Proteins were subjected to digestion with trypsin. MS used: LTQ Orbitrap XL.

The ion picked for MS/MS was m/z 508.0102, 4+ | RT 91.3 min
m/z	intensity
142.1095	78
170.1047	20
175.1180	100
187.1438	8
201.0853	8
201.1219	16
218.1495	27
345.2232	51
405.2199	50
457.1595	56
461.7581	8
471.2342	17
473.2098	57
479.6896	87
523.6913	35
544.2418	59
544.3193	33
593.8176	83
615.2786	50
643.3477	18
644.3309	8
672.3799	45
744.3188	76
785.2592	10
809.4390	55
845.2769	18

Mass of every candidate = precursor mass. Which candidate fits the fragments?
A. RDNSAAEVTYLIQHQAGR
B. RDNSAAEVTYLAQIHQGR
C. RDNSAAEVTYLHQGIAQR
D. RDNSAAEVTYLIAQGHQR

The answer is C, RDNSAAEVTYLHQGIAQR. Matched b and y ions by option: 10 for A, 10 for B, 12 for C and 10 for D.

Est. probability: 0.99
Peak assignments: 175.1180 -> y1; 201.0853 -> internal AE; 201.1219 -> internal VT; 405.2199 -> y7++; 461.7581 -> y8++; 473.2098 -> b4; 544.2418 -> b5; 544.3193 -> y5; 593.8176 -> y10++; 615.2786 -> b6; 643.3477 -> y11++; 672.3799 -> y6; 744.3188 -> b7; 809.4390 -> y7